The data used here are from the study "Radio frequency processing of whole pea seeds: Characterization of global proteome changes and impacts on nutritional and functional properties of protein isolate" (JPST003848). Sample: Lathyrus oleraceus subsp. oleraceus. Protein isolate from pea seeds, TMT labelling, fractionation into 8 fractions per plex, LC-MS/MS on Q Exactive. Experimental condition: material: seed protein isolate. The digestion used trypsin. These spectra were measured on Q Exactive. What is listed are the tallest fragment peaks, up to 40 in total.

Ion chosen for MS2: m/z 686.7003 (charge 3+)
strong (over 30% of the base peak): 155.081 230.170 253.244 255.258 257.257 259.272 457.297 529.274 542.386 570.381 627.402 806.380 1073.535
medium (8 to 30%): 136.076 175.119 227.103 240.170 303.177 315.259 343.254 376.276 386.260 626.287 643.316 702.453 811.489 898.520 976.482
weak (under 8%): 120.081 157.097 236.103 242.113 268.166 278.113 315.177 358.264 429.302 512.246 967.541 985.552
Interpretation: [TMT6plex]-LNIGPSSSPGIYNPEAGR, probability 0.75
Fragment matches: 136.076 is imm. Y | 155.081 is internal-GP | 175.119 is y1+ | 227.103 is internal-PE | 230.170 is whole tag | 242.113 is internal-GPS | 268.166 is internal-IGP | 278.113 is internal-YN | 303.177 is y3+ | 315.259 is a1+ | 343.254 is b1+ | 429.302 is a2+ | 457.297 is b2+ | 512.246 is y5-NH3+ | 529.274 is y5+ | 542.386 is a3+ | 570.381 is b3+ | 626.287 is y6-NH3+ | 627.402 is b4+ | 643.316 is y6+ | 806.380 is y7+ | 811.489 is b6+ | 898.520 is b7+ | 967.541 is b8-H2O+ | 976.482 is y9+ | 985.552 is b8+ | 1073.535 is y10+